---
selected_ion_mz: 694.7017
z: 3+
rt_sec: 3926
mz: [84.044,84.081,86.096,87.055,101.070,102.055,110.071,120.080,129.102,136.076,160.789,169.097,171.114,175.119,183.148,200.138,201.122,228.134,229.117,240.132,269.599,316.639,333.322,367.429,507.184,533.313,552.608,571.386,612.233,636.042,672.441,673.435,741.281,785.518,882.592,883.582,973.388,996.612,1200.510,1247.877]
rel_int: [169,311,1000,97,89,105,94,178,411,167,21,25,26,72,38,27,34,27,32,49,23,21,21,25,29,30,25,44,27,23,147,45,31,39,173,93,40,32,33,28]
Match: EEHESFVDINPLTGIILR
Reliability: very likely
Cleavages seen: 8 of 17
Protein: Lysosome membrane protein 2 (Scarb2, O35114)
Location: 361-378
Neutral mass: 2081.083 Da
Assigned peaks: y(1) at 175.119; y(5) at 571.386; y(6) at 672.441; y(7) at 785.518; y(8) at 882.592; y(9) at 996.612; b(5) at 612.233; b(8) at 973.388; b(10) at 1200.510; b(4)-H2O at 507.184; b(6)-H2O at 741.281; a(1) at 102.055; GI internal at 171.114; IN-CO internal at 200.138; DI-CO internal at 201.122; IN internal at 228.134; DI internal at 229.117; imm(E-H2O) at 84.044; imm(L/I) at 86.096; imm(N) at 87.055; imm(H) at 110.071; imm(F) at 120.080

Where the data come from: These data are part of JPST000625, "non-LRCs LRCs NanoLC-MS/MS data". Species sampled: Mus musculus. The sample: material: neural progenitor cells (CD133+CD24–), lateral ganglionic eminence; genotype: Tet-on H2B-GFP transgenic; treatment: doxycycline pulse at E9.5; time: embryonic day 17.5. Cleaved with trypsin. Instrument for these spectra: Q Exactive.